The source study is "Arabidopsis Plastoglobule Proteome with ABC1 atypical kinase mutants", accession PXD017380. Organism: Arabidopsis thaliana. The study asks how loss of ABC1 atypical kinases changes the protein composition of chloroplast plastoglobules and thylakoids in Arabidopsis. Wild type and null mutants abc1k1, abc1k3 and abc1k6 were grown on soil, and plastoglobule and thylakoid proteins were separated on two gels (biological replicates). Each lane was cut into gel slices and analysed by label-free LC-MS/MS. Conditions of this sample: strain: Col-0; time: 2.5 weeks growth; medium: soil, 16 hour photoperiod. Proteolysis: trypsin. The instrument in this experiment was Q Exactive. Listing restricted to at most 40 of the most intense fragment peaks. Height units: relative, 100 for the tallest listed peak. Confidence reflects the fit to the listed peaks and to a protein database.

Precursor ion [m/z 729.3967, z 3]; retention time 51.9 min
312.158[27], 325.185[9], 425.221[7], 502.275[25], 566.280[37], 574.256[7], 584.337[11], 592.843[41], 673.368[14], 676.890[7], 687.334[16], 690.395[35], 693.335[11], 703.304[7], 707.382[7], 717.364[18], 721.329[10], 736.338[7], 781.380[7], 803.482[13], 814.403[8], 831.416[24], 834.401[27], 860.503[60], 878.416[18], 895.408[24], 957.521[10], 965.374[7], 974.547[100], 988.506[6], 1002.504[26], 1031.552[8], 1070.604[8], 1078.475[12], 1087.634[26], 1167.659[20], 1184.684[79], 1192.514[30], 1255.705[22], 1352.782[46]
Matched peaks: {"y5+": 690.395, "y6+": 803.482, "y7+": 860.503, "y8+": 974.547, "y9+": 1087.634, "y10+": 1184.684, "y10++": 592.843, "y11+": 1255.705, "y12+": 1352.782, "y12++": 676.890, "b6+": 721.329, "b7+": 834.401, "b9+": 1002.504, "y5-NH3+": 673.368, "y8-NH3+": 957.521, "y9-NH3+": 1070.604, "y10-NH3+": 1167.659, "y10-NH3++": 584.337, "b6-H2O+": 703.304, "int PDV": 312.158}
Top candidate: FDFPDVLPAPLNGIW[Dioxidation]AILR
Probability correct: 0.85
Also possible: something else (prob. 0.15)
Modifications: dioxidation on W15; Elemental formula: C105H156N24O27; Error: +5.1 ppm; Explained intensity: 67%; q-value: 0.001; Measured neutral mass: 2185.168 Da; Order not shown by the fragments: F1-V6, W15-R19